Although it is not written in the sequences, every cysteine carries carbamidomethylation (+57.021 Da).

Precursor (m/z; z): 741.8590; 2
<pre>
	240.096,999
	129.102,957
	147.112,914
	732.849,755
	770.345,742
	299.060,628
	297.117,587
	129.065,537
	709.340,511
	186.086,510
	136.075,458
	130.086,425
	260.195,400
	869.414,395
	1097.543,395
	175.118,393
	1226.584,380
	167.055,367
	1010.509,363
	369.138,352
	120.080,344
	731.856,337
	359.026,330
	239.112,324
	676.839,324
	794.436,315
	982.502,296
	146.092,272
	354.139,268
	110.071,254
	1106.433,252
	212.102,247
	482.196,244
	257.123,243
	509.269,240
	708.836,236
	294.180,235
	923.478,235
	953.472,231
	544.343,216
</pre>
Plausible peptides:
* QQESSESYANVLK (0.99)
Modifications: none | Share of listed intensity explained: 51% | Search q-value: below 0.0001 | From protein: RAB guanine nucleotide exchange factor (GEF) 1 (LOC115581979, A0A671VQK6) | Position in protein: 96-108 | Organism: Sparus aurata | Order not fixed by the main ion series: S7-Y8, A9-V11
Fragment annotation: 240.096 (b2-NH3), 129.102 (y1-H2O), 147.112 (y1), 732.849 (p-H2O 2+), 186.086 (internal AN), 136.075 (immonium Y), 130.086 (y1-NH3), 260.195 (y2), 1097.543 (y10), 1226.584 (y11), 1010.509 (y9), 369.138 (b3-NH3), 239.112 (b2-H2O), 794.436 (y7), 1106.433 (b10-H2O), 257.123 (b2), 923.478 (y8), 544.343 (y5)

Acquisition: Source organism: Sparus aurata. Recorded for this sample: material: skin mucus; treatment: hypoxia. The protein sample was treated with trypsin for digestion. The mass spectrometer used for acquisition was Q Exactive.